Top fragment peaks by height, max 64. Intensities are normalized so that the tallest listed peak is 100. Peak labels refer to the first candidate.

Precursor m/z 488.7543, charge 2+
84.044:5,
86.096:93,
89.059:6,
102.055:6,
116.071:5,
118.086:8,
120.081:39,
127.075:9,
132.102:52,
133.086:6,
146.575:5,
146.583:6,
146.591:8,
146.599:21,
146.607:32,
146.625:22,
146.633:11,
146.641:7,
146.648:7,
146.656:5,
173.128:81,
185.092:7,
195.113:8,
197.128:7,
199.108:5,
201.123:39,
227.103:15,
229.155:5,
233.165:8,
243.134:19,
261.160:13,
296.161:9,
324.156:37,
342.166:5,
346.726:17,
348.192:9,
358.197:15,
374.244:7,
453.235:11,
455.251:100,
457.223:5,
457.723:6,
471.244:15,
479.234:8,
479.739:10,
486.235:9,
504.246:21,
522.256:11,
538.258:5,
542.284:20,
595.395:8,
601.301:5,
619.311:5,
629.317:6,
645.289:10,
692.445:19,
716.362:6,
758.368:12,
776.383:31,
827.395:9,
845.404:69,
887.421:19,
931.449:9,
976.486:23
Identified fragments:
y1 +I	132.102
y3 +PE	358.197
y4 +P	455.251
y5 +S	542.284
y6 +S	629.317
y7 +F	776.383
b2 +SL	201.123
b3 +F	348.192
b5 +SS	522.256
b6 +P	619.311
b7 +P	716.362
b8 +E	845.404
y2-H2O	243.134
y7-H2O	758.368
b5-H2O	504.246
b6-H2O	601.301
b8-H2O	827.395
a2	173.128
internal-SP	185.092
internal-PP	195.113
internal-PE-CO	199.108
internal-PE	227.103
internal-LF-CO	233.165
internal-LF	261.160
internal-PPE	324.156
imm. E-H2O	84.044
imm. L/I	86.096
imm. E	102.055
imm. F	120.081
Interpretation: SLFSSPPEI 99%
Monoisotopic mass: 975.4913 Da
Cleavages seen: 7 of 8
Protein match: Syntaxin-binding protein 4 (STXBP4, Q6ZWJ1)
Location: 138-146
Observed mass: 975.494 Da
Order not shown by the fragments: S1-L2

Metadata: The biological source of the sample is Homo sapiens. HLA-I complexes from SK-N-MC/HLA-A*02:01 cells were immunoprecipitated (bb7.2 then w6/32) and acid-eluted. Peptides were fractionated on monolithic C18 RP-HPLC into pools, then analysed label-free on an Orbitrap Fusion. Conditions of this sample: run type: fraction series; strain: SK-N-MC expressing HLA-A*02:01; material: cells; health: Ewing sarcoma; treatment: untreated; extract: HLA class I peptides (bb7.2 immunoprecipitation); fraction: 7. No protease step here; the peptides were measured undigested. The instrument used was Orbitrap Fusion.